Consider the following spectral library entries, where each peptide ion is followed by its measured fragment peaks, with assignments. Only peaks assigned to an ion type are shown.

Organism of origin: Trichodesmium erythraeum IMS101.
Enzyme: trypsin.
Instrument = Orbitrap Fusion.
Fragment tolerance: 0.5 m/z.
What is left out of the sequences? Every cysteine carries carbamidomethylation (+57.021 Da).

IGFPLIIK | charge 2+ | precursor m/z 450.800
583.38 / 100 (y5+)
787.48 / 49 (y7+)
584.38 / 49 (y5+ isotope)
415.16 / 40 (b4+)
528.25 / 35 (b5+)
373.28 / 32 (y3+)
260.20 / 26 (y2+)
387.22 / 24 (a4+)
147.12 / 24 (y1+)
292.21 / 23 (y5++)
171.08 / 17 (b2+)
500.28 / 16 (a5+)
529.32 / 15 (b5+ isotope)
486.30 / 15 (y4+)
416.21 / 13 (b4+ isotope)
730.45 / 12 (y6+)
374.22 / 11 (y3+ isotope)
613.39 / 9 (a6+)
641.35 / 9 (b6+)
143.05 / 6 (a2+)
487.25 / 5 (y4+ isotope)
Confidence: 99%

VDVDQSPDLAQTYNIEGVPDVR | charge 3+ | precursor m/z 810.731
274.18 / 100 (y2+)
771.37 / 66 (y7+)
642.34 / 55 (y6+)
486.27 / 35 (y4+)
998.42 / 27 (y9+)
772.31 / 27 (y7+ isotope)
136.09 / 20 (imm. Y)
215.07 / 18 (b2+)
643.33 / 17 (y6+ isotope)
999.51 / 15 (y9+ isotope)
626.27 / 15 (b6-H2O+ or b12-H2O++)
884.50 / 14 (y8+)
175.10 / 14 (y1+)
469.24 / 11 (y4-NH3+)
314.15 / 11 (b3+)
894.40 / 10 (y16++)
1262.57 / 10 (y11+)
753.37 / 10 (y7-H2O+)
635.27 / 9 (b12++)
1161.46 / 8 (y10+)
788.34 / 8 (y14++)
529.15 / 8 (a5+)
856.22 / 8 (b8+)
731.41 / 8 (y13++)
585.29 / 8 (y5+)
Confidence: 99%